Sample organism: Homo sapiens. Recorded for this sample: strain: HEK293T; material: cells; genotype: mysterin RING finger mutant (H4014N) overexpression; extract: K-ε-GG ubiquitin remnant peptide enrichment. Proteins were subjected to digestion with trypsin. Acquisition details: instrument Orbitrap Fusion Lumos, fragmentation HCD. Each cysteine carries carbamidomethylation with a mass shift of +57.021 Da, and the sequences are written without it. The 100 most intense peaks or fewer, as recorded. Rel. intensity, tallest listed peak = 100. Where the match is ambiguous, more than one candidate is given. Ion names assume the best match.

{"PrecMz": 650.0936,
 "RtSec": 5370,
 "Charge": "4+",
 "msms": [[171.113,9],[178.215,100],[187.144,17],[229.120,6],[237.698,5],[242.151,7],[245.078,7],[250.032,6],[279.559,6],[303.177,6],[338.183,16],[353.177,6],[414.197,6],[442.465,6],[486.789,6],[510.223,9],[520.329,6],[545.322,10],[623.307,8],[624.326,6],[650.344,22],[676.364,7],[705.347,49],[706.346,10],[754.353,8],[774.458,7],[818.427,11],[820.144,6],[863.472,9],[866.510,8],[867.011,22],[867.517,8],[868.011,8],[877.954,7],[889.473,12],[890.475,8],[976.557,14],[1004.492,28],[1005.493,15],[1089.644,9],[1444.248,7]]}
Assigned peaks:
171.113	b2
229.120	internal ID
242.151	b3
245.078	internal DE
303.177	y2
338.183	b4-18
353.177	y4^2
545.322	y3
676.364	b13^2
705.347	y4
706.346	y4 M+1
818.427	y5
863.472	b9
889.473	y6
890.475	y6 M+1
976.557	b10
1004.492	y7
1005.493	y7 M+1
1089.644	b11
Putative IDs: {"LGANSGLHIIIFDEIDAICK(gg)QR": "secure"}
Mods: a diglycine remnant of ubiquitin on K20
Mass error: +0.8 ppm
Matched intensity: 46%
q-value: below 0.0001
Protein's organism: Homo sapiens
Measured neutral mass: 2596.345 Da
Residues whose order the peaks leave open: L1-G2, N4-I9, F12-D13, E14-I15, Q21-R22